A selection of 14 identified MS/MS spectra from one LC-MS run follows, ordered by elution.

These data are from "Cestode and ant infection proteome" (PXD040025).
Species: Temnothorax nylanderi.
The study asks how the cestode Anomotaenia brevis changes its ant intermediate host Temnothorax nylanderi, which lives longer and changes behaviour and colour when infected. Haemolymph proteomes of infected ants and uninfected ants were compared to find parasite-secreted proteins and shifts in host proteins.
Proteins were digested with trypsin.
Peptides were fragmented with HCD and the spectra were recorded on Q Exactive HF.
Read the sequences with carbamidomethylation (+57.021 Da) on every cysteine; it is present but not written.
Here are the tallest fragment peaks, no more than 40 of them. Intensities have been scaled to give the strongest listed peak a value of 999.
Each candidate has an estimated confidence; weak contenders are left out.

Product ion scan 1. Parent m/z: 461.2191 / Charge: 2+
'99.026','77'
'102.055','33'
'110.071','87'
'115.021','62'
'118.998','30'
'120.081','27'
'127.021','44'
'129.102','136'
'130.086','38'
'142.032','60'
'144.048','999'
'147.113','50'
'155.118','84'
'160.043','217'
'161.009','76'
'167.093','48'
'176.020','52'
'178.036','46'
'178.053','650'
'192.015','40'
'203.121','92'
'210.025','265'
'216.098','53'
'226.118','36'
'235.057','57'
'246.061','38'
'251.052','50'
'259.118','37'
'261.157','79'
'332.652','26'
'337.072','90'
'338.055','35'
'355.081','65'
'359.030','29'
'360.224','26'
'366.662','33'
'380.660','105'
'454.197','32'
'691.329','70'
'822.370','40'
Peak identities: y1 +K 147.11, y3 +GG 261.16, y4 +V 360.22, y7 +EDS 691.33, y8 +M 822.37, y1-H2O 129.10, y1-NH3 130.09, a2 203.12, Imm-E 102.06
Assignment: VMEDSVGGK 90%
Intensity explained: 14%; Precursor neutral mass: 920.424 Da

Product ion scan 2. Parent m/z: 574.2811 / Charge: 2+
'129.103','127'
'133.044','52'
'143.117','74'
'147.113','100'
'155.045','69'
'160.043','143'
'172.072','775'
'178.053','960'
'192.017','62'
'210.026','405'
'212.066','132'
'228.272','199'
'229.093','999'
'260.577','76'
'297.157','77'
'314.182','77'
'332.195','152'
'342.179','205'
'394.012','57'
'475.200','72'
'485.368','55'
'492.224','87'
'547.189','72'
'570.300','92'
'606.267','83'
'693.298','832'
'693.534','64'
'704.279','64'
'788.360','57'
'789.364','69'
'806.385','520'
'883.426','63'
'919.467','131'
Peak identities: y1 +K 147.11, y3 +NA 332.20, y4 +C 492.22, y5 +N 606.27, y6 +S 693.30, y7 +I 806.39, y8 +L 919.47, b2 +NG 172.07, b3 +G 229.09, b4 +L 342.18, y1-H2O 129.10, y3-H2O 314.18, y4-NH3 475.20, y7-NH3 789.36, b2-NH3 155.05, b3-NH3 212.07, Imm-C(cam) 133.04
Assignment: NGGLISNCNAK 99%
Intensity explained: 64%; Precursor neutral mass: 1146.548 Da

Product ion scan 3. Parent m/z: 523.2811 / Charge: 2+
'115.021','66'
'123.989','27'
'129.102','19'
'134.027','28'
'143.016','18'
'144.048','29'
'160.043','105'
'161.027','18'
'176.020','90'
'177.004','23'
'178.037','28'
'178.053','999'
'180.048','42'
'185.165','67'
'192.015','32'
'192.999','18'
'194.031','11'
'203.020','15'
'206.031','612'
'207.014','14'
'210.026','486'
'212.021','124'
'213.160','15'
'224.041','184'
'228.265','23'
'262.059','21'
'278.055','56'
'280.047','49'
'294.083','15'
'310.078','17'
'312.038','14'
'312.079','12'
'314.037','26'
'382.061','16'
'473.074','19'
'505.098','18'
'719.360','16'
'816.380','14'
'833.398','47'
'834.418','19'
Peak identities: y6 719.36, y7 +N 833.40, b2 +VL 213.16, y1-H2O 129.10, y7-NH3 816.38, a2 185.17
Assignment: VLNTDENIK 90%
Intensity explained: 5%; Precursor neutral mass: 1044.548 Da

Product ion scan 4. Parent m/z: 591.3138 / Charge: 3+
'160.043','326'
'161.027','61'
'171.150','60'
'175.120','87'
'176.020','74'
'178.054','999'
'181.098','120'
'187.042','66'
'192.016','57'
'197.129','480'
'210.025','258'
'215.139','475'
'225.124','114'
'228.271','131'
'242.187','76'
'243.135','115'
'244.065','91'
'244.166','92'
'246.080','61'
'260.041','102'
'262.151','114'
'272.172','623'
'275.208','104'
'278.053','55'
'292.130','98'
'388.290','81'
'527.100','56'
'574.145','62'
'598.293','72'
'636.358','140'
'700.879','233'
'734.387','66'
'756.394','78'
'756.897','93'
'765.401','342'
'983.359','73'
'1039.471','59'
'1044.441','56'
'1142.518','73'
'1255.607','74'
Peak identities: y2 +KK 275.21, y3 +L 388.29, y11(2+) 636.36, y12(2+) +E 700.88, y13(2+) +E 765.40, b2 +EL 243.14, y13-H2O(2+) 756.39, b2-H2O 225.12, b9-H2O 1039.47, a2 215.14, y13-H2O(2+) isotope 756.90
Assignment: ELEEERAEANNVLKK 90%
Intensity explained: 29%; Precursor neutral mass: 1770.920 Da

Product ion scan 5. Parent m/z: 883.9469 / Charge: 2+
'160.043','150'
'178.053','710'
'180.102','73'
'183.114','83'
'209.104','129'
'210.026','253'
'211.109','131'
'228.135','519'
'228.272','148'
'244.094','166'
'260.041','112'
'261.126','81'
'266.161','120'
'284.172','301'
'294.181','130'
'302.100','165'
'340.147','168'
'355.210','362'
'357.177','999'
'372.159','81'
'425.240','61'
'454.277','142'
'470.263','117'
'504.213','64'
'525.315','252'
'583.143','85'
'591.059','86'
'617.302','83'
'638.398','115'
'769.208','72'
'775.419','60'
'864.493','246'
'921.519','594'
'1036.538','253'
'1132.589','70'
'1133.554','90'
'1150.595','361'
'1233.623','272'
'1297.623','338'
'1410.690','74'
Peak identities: y2 +HK 284.17, y3 +A 355.21, y4 +V 454.28, y5 +A 525.32, y6 +L 638.40, y8 +PE 864.49, y9 +G 921.52, y10 +D 1036.54, y11 +N 1150.60, y12 +M[Oxidation] 1297.62, y13 +I 1410.69, b2 +LN 228.14, b3 +E 357.18, b4 +I 470.26, b5 +M[Oxidation] 617.30, y2-H2O 266.16, y11-H2O 1132.59, y11-NH3 1133.55, y12-CH4SO 1233.62, b2-NH3 211.11, b3-NH3 340.15, AH internal 209.10, NE internal 244.09, IM[Oxidation] internal 261.13, NEIM[Oxidation] internal 504.21
Assignment: LNEIM[Oxidation]NDGPELAVAHK 90%
Intensity explained: 73%; Precursor neutral mass: 1765.879 Da

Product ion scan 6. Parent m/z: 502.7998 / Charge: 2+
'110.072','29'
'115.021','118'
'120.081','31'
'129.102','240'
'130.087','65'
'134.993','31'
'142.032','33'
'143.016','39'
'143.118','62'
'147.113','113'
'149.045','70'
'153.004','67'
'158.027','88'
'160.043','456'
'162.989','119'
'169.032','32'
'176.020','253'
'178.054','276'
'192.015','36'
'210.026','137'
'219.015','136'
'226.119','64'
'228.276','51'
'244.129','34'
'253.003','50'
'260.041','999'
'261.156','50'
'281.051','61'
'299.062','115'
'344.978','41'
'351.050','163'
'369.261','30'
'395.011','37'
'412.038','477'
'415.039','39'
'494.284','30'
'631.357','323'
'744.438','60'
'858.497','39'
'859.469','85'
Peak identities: y1 +K 147.11, y2 +N 261.16, b3 +RIV 369.26, b5 +FD 631.36, b6 +L 744.44, y1-H2O 129.10, y1-NH3 130.09, y2-NH3 244.13, p-NH3(2+) 494.28, Imm-F 120.08
Assignment: RIVFDLNK 90%
Intensity explained: 19%; Precursor neutral mass: 1003.585 Da

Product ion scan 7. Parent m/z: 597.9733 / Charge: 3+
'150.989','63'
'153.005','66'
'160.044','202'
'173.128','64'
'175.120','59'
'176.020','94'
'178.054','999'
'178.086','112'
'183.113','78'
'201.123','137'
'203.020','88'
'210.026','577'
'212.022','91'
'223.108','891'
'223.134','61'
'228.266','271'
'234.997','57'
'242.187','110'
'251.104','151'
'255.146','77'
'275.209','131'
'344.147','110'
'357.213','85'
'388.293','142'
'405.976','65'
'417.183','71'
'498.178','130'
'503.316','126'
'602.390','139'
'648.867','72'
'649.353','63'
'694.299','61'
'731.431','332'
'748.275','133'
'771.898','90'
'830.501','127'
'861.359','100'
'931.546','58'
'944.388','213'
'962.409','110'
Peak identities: y2 +KK 275.21, y3 +L 388.29, y4 +D 503.32, y5 +V 602.39, y6 +E 731.43, y7 +V 830.50, y8 +T 931.55, y11(2+) +HDL 648.87, b2 +SY 251.10, b6 748.28, b7 +L 861.36, b8 +T 962.41, y6-H2O(2+) 357.21, b8-H2O 944.39, b12-NH3(2+) 694.30, a2 223.11, TV-CO internal 173.13, TV-H2O internal 183.11, TV internal 201.12, LK internal 242.19, EVD internal 344.15, MNHD internal 498.18
Assignment: SYMNHDLTVEVDLKK 99%
Intensity explained: 53%; Precursor neutral mass: 1790.898 Da

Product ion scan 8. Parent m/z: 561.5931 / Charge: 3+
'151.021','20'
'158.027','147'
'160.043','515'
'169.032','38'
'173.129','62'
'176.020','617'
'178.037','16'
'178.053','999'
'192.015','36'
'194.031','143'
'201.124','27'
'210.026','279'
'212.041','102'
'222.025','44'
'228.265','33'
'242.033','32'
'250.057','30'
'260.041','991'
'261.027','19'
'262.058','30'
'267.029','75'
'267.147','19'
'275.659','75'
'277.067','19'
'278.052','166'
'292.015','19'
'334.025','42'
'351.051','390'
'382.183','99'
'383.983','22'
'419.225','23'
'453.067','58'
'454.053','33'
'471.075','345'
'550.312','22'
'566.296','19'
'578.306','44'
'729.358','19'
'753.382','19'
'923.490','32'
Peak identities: y4 419.23, y5 +F 566.30, y6 +Y 729.36, b3 +[Gln->pyro-Glu]-QRN 382.18, b5 +PV 578.31, a5 550.31
Assignment: [Gln->pyro-Glu]-QRNPVCTDYFSGQK 90%
Intensity explained: 4%; Precursor neutral mass: 1681.757 Da

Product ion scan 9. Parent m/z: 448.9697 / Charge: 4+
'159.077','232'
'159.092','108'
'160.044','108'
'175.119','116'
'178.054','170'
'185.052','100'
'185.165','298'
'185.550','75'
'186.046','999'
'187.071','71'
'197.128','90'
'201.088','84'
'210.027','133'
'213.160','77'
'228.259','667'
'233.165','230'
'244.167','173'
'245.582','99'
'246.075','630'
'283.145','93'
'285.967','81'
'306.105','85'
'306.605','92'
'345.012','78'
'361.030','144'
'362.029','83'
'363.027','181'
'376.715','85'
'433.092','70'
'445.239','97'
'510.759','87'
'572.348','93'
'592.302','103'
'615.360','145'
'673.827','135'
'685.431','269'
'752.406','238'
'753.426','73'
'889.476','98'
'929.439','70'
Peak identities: y1 +R 175.12, y5 615.36, y6 +H 752.41, y6(2+) 376.72, y7 +H 889.48, y7(2+) 445.24, y8(2+) +M 510.76, y9(2+) +Y 592.30, y10(2+) +Y 673.83, b2 +GE 187.07, a2 159.08
Assignment: GELFYYMHHQIQAR 99%
Intensity explained: 21%; Precursor neutral mass: 1791.850 Da

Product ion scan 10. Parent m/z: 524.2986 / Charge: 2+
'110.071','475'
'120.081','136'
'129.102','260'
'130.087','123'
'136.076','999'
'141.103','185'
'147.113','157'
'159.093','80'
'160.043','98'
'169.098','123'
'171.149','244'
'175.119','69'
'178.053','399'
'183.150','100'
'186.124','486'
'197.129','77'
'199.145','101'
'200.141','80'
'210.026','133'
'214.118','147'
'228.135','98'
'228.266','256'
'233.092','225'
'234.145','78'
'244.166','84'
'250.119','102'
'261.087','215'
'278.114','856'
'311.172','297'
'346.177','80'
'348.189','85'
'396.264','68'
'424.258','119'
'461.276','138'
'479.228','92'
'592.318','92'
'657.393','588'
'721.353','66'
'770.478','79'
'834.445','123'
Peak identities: y1 +K 147.11, y2 +S 234.15, y4 +NL 461.28, y6 +PV 657.39, y7 +I 770.48, b2 +YN 278.11, y1-H2O 129.10, y1-NH3 130.09, b2-NH3 261.09, a2 250.12, VN-CO internal 186.12, PV internal 197.13, NI-CO internal 200.14, VN internal 214.12, NI internal 228.14, PVN internal 311.17, NIPV internal 424.26, Imm-Y 136.08
Assignment: YNIPVNLSK 99%
Intensity explained: 60%; Precursor neutral mass: 1046.583 Da

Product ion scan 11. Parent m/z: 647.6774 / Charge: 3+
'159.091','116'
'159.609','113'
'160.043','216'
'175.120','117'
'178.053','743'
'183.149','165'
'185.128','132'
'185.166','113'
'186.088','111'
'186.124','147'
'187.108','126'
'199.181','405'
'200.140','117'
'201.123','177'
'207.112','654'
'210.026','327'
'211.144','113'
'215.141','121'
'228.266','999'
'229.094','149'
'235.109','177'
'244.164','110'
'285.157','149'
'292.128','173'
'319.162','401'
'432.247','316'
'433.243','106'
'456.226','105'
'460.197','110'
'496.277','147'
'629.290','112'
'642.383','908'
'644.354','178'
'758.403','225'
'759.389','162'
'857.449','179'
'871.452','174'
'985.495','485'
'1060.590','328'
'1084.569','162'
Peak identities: y3 +GDK 319.16, y4 +I 432.25, y6 +PI 642.38, y8 +ND 871.45, y9 +N 985.50, y10 +V 1084.57, b6 644.35, b8 +NV 857.45, b4-H2O 456.23, a2 199.18, VAN internal 285.16, PIIGD internal 496.28
Assignment: LICSVANVVNNDPIIGDK 90%
Intensity explained: 37%; Precursor neutral mass: 1940.010 Da

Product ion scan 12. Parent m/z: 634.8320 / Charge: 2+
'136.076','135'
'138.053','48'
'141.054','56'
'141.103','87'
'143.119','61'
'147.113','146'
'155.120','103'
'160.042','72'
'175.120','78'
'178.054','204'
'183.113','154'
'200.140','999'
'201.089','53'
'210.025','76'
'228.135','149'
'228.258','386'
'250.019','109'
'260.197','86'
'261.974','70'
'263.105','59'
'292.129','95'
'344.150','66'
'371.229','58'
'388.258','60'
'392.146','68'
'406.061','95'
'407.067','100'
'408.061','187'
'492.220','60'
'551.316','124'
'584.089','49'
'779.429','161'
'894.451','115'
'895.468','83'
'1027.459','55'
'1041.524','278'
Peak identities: y1 +K 147.11, y2 +L 260.20, y3 +Q 388.26, y4 +Y 551.32, y6 +EV 779.43, y7 +D 894.45, y8 +F 1041.52, b2 +NI 228.14, y3-NH3 371.23, a2 200.14, FD internal 263.11, YQ internal 292.13, FDE internal 392.15, Imm-Y 136.08
Assignment: NIFDEVYQLK 99%
Intensity explained: 53%; Precursor neutral mass: 1267.649 Da

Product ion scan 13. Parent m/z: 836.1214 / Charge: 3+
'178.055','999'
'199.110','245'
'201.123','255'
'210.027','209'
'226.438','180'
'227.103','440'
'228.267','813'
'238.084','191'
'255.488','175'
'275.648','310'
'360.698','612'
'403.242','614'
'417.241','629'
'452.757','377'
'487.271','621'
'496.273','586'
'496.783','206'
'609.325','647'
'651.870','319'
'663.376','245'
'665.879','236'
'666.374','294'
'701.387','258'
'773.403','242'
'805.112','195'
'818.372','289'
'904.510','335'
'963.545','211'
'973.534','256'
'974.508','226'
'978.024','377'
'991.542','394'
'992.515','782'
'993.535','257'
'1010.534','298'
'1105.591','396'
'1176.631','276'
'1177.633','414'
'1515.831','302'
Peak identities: y8 992.52, y9 +I 1105.59, y10 +A 1176.63, y13 +PEI 1515.83, b5(2+) 275.65, b6 +L 663.38, b7(2+) +G 360.70, b8(2+) +L 417.24, b9 +A 904.51, b9(2+) 452.76, b10 +S 991.54, b10(2+) 496.27, b12(2+) +PE 609.33, b14(2+) +IA 701.39, b10-H2O 973.53, b10-NH3 974.51, b10-H2O(2+) 487.27, a10 963.55, PE-CO internal 199.11, PE internal 227.10
Assignment: RGQAHLGLASPEIAINDFQEVLK 90%
Intensity explained: 55%; Precursor neutral mass: 2505.342 Da

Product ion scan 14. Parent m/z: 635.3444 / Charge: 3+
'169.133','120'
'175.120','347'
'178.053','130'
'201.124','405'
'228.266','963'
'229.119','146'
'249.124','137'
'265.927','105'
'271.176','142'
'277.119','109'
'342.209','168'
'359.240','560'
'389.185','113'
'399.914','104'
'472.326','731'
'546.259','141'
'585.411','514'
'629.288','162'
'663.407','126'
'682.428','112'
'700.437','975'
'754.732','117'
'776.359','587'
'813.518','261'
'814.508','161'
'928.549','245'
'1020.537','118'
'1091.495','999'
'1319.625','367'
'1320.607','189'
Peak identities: y1 +R 175.12, y3 +AI 359.24, y4 +L 472.33, y5 +L 585.41, y6 +D 700.44, y7 +L 813.52, y8 +D 928.55, b2 +FE 277.12, b6 776.36, b9 +LSD 1091.50, b9(2+) 546.26, b11 +LD 1319.63, y2-NH3 271.18, y3-NH3 342.21, y6-H2O 682.43, a2 249.12, LS internal 201.12, LD internal 229.12
Assignment: FEDRLDLSDLDLLAIR 99%
Intensity explained: 74%; Precursor neutral mass: 1903.011 Da